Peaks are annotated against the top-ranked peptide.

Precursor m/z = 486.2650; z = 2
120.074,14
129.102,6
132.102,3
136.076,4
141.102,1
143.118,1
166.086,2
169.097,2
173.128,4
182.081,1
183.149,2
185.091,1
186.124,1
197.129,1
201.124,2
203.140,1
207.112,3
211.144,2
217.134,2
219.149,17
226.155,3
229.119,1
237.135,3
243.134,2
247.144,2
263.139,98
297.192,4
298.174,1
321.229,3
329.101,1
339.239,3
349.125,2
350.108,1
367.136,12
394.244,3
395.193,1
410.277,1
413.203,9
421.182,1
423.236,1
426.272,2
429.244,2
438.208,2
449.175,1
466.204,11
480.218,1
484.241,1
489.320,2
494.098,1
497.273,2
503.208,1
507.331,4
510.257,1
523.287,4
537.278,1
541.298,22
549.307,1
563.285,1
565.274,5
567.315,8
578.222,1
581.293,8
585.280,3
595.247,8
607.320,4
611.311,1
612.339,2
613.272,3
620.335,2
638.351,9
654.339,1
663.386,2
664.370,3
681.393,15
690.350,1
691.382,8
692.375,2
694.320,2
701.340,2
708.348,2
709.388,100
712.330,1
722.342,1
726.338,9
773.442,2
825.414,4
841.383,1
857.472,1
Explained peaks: {"int(PA-CO)": 141.102, "y1": 166.086, "int(PA)": 169.097, "int(LS-CO)": 173.128, "int(PL-CO)": 183.149, "int(LS)": 201.124, "int(PL)": 211.144, "b2": 226.155, "y2": 263.139, "int(PLS)": 298.174, "b3-H2O": 321.229, "b3": 339.239, "int(PLSD)": 413.203, "b4": 426.272, "int(PLSDP)": 510.257, "b5-H2O": 523.287, "b5": 541.298, "int(PLSDPA)": 581.293, "b6-H2O": 620.335, "b6": 638.351, "a7": 681.393, "b7-H2O": 691.382, "b7": 709.388, "y8-H2O": 825.414}
Suggested sequence: KPLSDPAPF
Confidence in the match: 0.99
Modified residues: none
Calculated monoisotopic mass: 970.5124 Da
Matched intensity: 62%
Measured neutral mass: 970.515 Da

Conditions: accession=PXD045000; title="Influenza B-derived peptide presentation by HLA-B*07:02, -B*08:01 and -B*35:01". Biological source: Homo sapiens. The study identifies influenza B virus peptides presented by HLA-B*07:02, -B*08:01 and -B*35:01, using C1R B-lymphoblastoid cells transfected with each allele, infected with influenza B or left uninfected, and profiling HLA class I immunopeptidomes. This deposit holds the uninfected C1R.B*07:02 and C1R.B*35:01 samples, each split into 9 peptide fraction pools. Sample details: strain: C1R.B*35:01; material: B-lymphoblastoid cells; genotype: transfected with HLA-B*35:01; treatment: uninfected; extract: HLA class I peptides immunopurified with W6/32 antibody; fraction: pool 7. The peptides under study were measured in the absence of a protease digestion step. Instrument: Q Exactive.